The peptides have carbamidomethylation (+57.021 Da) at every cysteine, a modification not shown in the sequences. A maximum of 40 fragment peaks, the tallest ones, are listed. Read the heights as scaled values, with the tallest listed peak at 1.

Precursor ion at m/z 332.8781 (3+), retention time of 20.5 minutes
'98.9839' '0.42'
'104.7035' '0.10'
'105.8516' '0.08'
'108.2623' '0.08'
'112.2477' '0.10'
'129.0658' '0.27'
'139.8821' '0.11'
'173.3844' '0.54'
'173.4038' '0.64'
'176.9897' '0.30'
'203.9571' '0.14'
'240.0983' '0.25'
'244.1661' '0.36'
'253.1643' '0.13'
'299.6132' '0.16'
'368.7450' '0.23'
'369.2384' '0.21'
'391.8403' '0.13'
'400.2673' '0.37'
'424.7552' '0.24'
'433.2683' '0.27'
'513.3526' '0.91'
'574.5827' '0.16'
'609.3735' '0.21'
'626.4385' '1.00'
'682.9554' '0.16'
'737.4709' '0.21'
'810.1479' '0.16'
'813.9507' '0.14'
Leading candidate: IEQLLRPK (0.99)
PTMs: none
Chemical formula: C45H81N13O12
Calculated monoisotopic mass: 995.6128 Da
Bond coverage: 4 of 7
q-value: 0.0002
Taxon: Ferrimicrobium acidiphilum
Precursor neutral mass: 995.612 Da
Order taken from the database: I1-Q3, P7-K8
Fragment annotation:
| m/z | ion |
|---|---|
| 244.1661 | y2 |
| 369.2384 | y6-NH3²⁺ |
| 400.2673 | y3 |
| 433.2683 | y7-H2O²⁺ |
| 513.3526 | y4 |
| 626.4385 | y5 |
| 737.4709 | y6-NH3 |

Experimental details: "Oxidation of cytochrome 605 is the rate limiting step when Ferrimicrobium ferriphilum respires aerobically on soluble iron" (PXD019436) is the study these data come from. Taxon: Ferrimicrobium acidiphilum DSM 19497. Conditions of this sample: run type: fraction series; strain: DSM 19497; material: cells; fraction: basic reverse phase fraction 11. Proteolytic enzyme: trypsin. Run on Orbitrap Fusion, fragmented with HCD.